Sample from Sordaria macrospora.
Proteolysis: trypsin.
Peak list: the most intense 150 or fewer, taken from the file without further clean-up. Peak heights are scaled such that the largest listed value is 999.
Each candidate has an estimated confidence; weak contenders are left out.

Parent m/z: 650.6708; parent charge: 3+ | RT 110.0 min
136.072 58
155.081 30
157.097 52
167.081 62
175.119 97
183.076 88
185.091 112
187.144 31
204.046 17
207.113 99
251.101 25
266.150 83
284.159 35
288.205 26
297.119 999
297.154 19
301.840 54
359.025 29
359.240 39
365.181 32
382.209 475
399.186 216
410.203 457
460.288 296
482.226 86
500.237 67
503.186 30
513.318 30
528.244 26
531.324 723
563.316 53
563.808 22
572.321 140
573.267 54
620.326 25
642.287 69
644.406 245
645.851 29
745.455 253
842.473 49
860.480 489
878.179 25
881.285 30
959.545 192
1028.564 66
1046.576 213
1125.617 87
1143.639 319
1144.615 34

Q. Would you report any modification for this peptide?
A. Yes, it has cyclisation to pyroglutamate on the N-terminus.

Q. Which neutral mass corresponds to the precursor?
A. Take the m/z, subtract 1.00728, multiply what remains by 3, and you get 1948.991 Da.

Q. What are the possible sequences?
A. [Gln->pyro-Glu]-QANLYSFPSVDTLATALR (0.99)

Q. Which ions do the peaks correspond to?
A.
155.081  a2
157.097  PS-CO internal
167.081  PS-H2O internal
175.119  y1
183.076  b2
185.091  PS internal
251.101  YS internal
266.150  PSV-H2O internal
284.159  PSV internal
288.205  y2
297.119  b3
359.240  y3
382.209  a4
399.186  PSVD internal
410.203  b4
460.288  y4
500.237  PSVDT internal
513.318  y5-H2O
531.324  y5
563.316  y11-H2O(2+)
563.808  y11-NH3(2+)
572.321  y11(2+)
573.267  b5
642.287  b6-H2O
644.406  y6
645.851  y12(2+)
745.455  y7
842.473  y8-H2O
860.480  y8
959.545  y9
1028.564  y10-H2O
1046.576  y10
1125.617  y11-H2O
1143.639  y11

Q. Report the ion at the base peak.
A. At m/z 297.119: b3, corresponding to the first 3 residues (QAN), charge 1+.

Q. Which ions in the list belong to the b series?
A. b2, b3, b4 and b5.

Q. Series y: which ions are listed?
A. y1, y2, y3, y4, y5, y6, y7, y8, y9, y10, y11 and y12.